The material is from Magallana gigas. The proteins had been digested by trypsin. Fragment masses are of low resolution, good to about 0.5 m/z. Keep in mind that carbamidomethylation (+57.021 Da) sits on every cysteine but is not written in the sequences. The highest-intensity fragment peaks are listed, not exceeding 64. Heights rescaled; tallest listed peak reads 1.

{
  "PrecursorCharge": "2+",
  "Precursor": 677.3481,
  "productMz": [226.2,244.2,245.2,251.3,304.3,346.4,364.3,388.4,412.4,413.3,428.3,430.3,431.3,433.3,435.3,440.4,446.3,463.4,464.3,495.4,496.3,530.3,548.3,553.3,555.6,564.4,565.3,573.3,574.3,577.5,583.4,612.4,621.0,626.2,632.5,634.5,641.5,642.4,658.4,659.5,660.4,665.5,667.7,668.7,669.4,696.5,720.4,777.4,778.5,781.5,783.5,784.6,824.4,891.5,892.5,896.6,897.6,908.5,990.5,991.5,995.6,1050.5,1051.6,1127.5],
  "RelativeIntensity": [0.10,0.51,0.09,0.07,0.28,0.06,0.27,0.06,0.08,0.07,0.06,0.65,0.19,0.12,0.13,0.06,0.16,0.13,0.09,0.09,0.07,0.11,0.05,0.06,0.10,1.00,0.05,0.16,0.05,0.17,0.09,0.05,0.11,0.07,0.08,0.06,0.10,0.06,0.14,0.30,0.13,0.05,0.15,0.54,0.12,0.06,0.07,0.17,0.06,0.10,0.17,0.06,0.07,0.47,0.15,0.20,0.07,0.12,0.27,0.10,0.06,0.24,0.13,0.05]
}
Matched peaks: y2 at 304.3; y5 at 573.3; y6 at 720.4; y7 at 777.4; y8 at 891.5; y9 at 990.5; y10 at 1127.5; y10++ at 564.4; y11++ at 621.0; b3 at 364.3; b4 at 463.4; b5 at 577.5; b6 at 634.5; b7 at 781.5; b10 at 1050.5; b3-H2O at 346.4; a4 at 435.3; y8++ or b4-NH3 at 446.3; parent-H2O++ at 668.7; y5 iso1 at 574.3; y7 iso1 at 778.5; y8 iso1 at 892.5; y9 iso1 at 991.5; b10 iso1 at 1051.6
Best match: ILHVNGFGPDER
Match confidence: near certain
Mods: none
Precursor mass error: -1.5 ppm
Backbone bonds with an ion: 8 of 11